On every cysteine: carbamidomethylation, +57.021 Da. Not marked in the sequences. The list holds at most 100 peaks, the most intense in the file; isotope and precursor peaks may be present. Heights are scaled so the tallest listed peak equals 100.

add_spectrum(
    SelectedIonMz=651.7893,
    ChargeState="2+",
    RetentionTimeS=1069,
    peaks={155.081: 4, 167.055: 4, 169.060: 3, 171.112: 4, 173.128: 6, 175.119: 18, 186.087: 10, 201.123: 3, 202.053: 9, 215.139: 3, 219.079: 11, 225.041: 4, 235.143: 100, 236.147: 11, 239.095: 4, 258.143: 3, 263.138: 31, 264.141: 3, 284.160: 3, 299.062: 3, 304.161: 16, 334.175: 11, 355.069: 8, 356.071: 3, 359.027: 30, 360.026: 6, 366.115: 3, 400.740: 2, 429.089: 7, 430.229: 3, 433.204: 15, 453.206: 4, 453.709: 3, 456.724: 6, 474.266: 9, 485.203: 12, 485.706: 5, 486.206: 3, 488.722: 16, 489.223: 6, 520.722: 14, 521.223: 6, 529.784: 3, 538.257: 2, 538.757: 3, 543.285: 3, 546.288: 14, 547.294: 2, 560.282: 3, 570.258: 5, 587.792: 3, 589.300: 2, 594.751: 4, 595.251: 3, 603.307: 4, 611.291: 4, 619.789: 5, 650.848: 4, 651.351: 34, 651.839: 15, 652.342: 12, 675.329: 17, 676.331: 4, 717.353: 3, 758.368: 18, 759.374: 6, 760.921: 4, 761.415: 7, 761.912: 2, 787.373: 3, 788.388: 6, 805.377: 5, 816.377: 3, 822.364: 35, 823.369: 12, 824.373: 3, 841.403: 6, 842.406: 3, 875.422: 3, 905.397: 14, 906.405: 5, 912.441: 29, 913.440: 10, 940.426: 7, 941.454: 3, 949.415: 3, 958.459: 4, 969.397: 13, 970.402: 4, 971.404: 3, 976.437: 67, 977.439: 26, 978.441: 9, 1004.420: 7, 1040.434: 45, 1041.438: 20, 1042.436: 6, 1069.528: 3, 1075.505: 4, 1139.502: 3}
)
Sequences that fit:
1. YVAM(ox)M(ox)ELEER - 99%
Theoretical neutral mass: 1301.5632 Da; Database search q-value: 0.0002; Order not shown by the fragments: none
Peaks accounted for: y1 (175.12) | y2 (304.16) | y3 (433.20) | y4 (546.29) | y5 (675.33) | y6 (822.36) | y7 (969.40) | y7(2+) (485.20) | y8 (1040.43) | y8(2+) (520.72) | y9 (1139.50) | y9(2+) (570.26) | b2 (263.14) | b3 (334.18) | y6-64 (758.37) | y7-64 (905.40) | y7-64(2+) (453.21) | y8-64 (976.44) | y8-64(2+) (488.72) | y9-64 (1075.51) | y9-64(2+) (538.26) | a2 (235.14) | precursor-64(2+) (619.79) | internal VA (171.11) | internal AM(ox) (219.08) | internal AM(ox)M(ox) (366.12) | a2 isotope (236.15) | b2 isotope (264.14) | y7-64(2+) isotope (453.71) | y7(2+) isotope (485.71) | y7(2+) 2nd isotope (486.21) | y8-64(2+) isotope (489.22) | y8(2+) isotope (521.22) | y9-64(2+) isotope (538.76) | y4 isotope (547.29) | y5 isotope (676.33) | y6-64 isotope (759.37) | y6 isotope (823.37) | y6 2nd isotope (824.37) | y7-64 isotope (906.41) | y7 isotope (970.40) | y7 2nd isotope (971.40) | y8-64 isotope (977.44) | y8-64 2nd isotope (978.44) | y8 isotope (1041.44) | y8 2nd isotope (1042.44)

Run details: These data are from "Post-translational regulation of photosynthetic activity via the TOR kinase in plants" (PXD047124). The sample was prepared from Nicotiana benthamiana. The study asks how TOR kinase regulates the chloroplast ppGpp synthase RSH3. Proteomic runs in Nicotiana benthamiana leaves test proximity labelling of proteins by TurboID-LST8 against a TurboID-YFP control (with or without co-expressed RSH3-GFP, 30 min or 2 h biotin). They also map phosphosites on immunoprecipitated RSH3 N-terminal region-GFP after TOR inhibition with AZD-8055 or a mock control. Experimental condition: material: leaf; treatment: biotin labelling; time: 2 h; extract: streptavidin enrichment of biotinylated proteins. Proteins were proteolysed with trypsin. Recorded with HCD fragmentation (instrument: Q Exactive).